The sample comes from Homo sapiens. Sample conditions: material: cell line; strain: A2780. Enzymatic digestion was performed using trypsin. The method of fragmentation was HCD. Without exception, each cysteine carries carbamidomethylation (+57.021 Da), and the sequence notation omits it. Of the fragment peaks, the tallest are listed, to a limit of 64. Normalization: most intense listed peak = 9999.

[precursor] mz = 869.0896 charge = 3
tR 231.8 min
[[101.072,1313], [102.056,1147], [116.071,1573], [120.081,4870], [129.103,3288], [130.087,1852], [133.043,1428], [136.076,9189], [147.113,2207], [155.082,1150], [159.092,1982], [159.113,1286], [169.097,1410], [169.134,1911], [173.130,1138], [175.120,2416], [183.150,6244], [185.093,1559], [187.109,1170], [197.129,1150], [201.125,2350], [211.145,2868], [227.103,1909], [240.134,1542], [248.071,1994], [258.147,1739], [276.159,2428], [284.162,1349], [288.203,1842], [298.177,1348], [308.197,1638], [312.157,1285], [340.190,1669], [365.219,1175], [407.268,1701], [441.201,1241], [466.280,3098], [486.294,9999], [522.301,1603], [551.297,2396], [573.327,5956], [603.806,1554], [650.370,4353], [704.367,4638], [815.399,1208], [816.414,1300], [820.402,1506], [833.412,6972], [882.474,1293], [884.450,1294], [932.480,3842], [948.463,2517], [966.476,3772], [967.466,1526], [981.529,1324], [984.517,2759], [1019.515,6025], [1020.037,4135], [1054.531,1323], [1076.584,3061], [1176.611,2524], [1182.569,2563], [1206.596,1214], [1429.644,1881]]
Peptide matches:
1. WGPPLVDGGSPISCYSVEMSPIEK, probability 99%
PTMs: only the fixed ones | Molecular formula: C116H177N27O37S2 | Explained intensity: 70% | Cleavages seen: 13 of 23 | Taxon: Homo sapiens | Order not shown by the fragments: W1-L5, D7-S10, P11-I12, S13-C14, P21-I22
Peak annotations:
y4 486.29
immonium Y 136.08
y7 833.41
internal PL-CO 183.15
y9 1019.52
y5 573.33
y6 704.37
b6 650.37
y8 932.48
b10 966.48
y1-H2O 129.10
internal PL 211.15
y10 1182.57
b12 1176.61
b10-H2O 948.46
y2 276.16
b5 551.30
internal IS 201.13
y1 147.11
internal SC 248.07
immonium W 159.09
y12 1429.64
y1-NH3 130.09
y2-H2O 258.15
internal PPLV 407.27
internal PIE 340.19
internal PPL 308.20
internal SP 185.09
y14^2 820.40
immonium C(cam) 133.04
internal SV-H2O 169.10
internal SPI 298.18
internal SV-CO 159.11
y7-H2O 815.40
internal GPPL 365.22
internal SV 187.11
internal GP 155.08
immonium E 102.06
internal IS-CO 173.13